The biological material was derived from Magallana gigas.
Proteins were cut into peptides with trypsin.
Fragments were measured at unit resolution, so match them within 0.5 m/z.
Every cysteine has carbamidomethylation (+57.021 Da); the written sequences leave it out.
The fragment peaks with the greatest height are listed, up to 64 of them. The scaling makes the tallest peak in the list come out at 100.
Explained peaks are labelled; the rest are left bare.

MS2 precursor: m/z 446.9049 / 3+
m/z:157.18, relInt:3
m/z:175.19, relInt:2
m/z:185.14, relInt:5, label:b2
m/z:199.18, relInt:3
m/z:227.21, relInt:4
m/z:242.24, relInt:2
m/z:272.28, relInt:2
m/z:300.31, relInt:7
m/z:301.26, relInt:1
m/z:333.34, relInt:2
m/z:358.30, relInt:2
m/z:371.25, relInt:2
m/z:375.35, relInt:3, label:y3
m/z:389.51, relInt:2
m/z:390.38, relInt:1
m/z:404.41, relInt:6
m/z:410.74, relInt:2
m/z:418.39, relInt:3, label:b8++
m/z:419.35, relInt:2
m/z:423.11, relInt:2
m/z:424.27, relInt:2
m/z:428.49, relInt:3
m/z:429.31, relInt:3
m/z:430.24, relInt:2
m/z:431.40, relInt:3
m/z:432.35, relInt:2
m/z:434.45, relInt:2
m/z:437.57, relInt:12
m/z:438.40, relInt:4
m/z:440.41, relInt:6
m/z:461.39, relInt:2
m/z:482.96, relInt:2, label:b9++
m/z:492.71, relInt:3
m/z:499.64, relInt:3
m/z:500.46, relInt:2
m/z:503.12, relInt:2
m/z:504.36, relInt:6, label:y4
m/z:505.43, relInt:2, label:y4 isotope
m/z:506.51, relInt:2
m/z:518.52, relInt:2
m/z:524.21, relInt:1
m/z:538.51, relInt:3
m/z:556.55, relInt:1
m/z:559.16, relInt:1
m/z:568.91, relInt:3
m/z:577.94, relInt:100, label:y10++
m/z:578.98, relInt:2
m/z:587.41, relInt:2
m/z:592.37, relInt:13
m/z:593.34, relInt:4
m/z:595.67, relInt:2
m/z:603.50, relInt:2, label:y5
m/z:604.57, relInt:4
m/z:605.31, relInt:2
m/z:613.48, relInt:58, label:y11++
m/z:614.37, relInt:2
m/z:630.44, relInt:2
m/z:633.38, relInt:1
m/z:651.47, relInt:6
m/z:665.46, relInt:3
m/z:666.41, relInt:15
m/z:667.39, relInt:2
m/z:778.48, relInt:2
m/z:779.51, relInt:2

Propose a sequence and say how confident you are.
1) IAGLHDEVESIR 0.99

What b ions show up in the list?
b2, b8 and b9.